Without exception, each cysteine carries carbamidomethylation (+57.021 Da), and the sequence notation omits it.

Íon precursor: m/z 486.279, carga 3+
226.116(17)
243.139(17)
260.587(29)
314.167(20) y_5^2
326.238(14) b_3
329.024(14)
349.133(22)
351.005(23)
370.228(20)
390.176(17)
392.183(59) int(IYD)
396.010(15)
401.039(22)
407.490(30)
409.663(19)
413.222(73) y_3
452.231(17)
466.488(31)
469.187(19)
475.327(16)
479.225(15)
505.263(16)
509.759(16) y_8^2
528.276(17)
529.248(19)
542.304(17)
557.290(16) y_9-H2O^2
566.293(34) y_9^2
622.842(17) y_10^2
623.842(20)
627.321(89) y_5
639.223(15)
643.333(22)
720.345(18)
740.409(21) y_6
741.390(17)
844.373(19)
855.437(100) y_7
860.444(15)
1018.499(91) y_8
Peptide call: VLIIYDIVDHTR (confident)
Modifications: none
Share of listed intensity explained: 51%
Bonds covered: 7 of 11
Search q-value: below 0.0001
Source protein: DUF1344 domain-containing protein (BruAb1_0449, Q57ET9)
Location: 63-74
Species: Brucella abortus
Measured neutral mass: 1455.815 Da
Order not shown by the fragments: V1-L2, V8-D9, H10-R12

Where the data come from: Sample: Brucella abortus. Experimental condition: material: cell lysate; extract: Strep-tag affinity pull-down of MpcA (MagStrep XT beads). Peptides were generated by digestion with trypsin. Which instrument? timsTOF Pro.